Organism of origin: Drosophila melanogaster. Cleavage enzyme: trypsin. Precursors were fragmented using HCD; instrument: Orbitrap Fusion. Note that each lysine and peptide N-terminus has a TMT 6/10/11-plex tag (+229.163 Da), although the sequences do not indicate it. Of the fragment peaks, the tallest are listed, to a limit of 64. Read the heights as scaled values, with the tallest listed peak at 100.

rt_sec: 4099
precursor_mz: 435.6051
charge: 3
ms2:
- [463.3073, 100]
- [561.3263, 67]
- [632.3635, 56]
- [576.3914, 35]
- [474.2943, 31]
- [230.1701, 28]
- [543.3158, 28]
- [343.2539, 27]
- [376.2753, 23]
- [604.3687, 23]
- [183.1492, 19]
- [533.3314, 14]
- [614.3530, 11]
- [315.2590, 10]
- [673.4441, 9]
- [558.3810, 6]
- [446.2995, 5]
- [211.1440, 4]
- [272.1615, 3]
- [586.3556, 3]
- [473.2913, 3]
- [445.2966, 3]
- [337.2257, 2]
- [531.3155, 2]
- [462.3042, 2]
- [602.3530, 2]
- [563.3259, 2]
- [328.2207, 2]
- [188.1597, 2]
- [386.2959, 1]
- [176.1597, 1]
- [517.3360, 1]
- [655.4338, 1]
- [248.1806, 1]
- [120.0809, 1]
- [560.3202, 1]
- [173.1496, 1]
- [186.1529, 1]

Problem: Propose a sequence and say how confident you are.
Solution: LMSAPLSK [confident, 99%]

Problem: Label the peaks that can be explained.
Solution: y1 at 376.2753; y2 at 463.3073; y3 at 576.3914; y4 at 673.4441; y4++ at 337.2257; b1 at 343.2539; b2 at 474.2943; b3 at 561.3263; b4 at 632.3635; y2-H2O at 445.2966; y3-H2O at 558.3810; y4-H2O at 655.4338; y4-H2O++ at 328.2207; b3-H2O at 543.3158; b4-H2O at 614.3530; a1 at 315.2590; a2 at 446.2995; a3 at 533.3314; a4 at 604.3687; internal-PL-CO at 183.1492; internal-PL at 211.1440; tag ion at 230.1701

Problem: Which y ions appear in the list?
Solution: y1, y2, y3 and y4.

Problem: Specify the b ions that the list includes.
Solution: b1, b2, b3 and b4.

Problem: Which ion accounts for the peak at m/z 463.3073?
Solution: m/z 463.3073 is labelled y2, which refers to the last 2 residues (SK), charge 1+.